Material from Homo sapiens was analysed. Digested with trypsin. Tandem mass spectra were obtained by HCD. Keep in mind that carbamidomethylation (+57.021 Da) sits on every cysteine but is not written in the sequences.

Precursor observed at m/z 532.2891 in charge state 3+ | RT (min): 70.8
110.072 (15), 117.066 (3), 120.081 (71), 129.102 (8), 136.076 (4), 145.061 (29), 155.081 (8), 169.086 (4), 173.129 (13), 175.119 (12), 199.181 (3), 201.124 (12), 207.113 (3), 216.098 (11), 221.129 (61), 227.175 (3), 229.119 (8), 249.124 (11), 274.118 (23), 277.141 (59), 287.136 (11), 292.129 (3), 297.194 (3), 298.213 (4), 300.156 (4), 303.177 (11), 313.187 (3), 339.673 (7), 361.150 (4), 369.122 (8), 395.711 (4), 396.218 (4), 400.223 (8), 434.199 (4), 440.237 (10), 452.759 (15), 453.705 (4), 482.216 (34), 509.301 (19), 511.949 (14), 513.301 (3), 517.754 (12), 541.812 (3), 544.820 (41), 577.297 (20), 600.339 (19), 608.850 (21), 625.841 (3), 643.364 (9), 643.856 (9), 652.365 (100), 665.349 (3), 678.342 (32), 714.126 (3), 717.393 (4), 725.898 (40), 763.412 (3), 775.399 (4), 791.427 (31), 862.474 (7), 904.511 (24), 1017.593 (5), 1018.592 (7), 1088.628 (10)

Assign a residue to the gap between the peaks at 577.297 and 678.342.
Difference 101.045, in line with threonine (T) (residue mass 101.048).

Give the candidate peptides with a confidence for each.
  [Carbamyl]-TFSQALLLTHHQR 99%

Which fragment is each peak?
652.365 (y11^2+) | 120.081 (immonium F) | 544.820 (y9^2+) | 725.898 (y12^2+) | 678.342 (y5) | 791.427 (y6) | 145.061 (b1) | 904.511 (y7) | 274.118 (b2-18) | 608.850 (y10^2+) | 577.297 (y4) | 509.301 (y8^2+) | 600.339 (y10-17^2+) | 452.759 (y7^2+) | 110.072 (immonium H) | 175.119 (y1) | 216.098 (internal-SQ) | 287.136 (internal-SQA) | 303.177 (y2) | 440.237 (y3) | 1088.628 (y9) | 643.856 (y11-17^2+) | 643.364 (y11-18^2+) | 339.673 (y5^2+) | 1017.593 (y8) | 361.150 (b3-18) | 298.213 (internal-ALL) | 396.218 (y6^2+) | 227.175 (internal-LL) | 199.181 (internal-LL-28) | 117.066 (a1) | 313.187 (internal-QAL) | 292.129 (b2)

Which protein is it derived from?
Zinc finger and SCAN domain-containing protein 26 (ZSCAN26, Q16670), residues 374 to 386.

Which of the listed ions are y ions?
y1, y2, y3, y4, y5, y6, y7, y8, y9, y10, y11 and y12.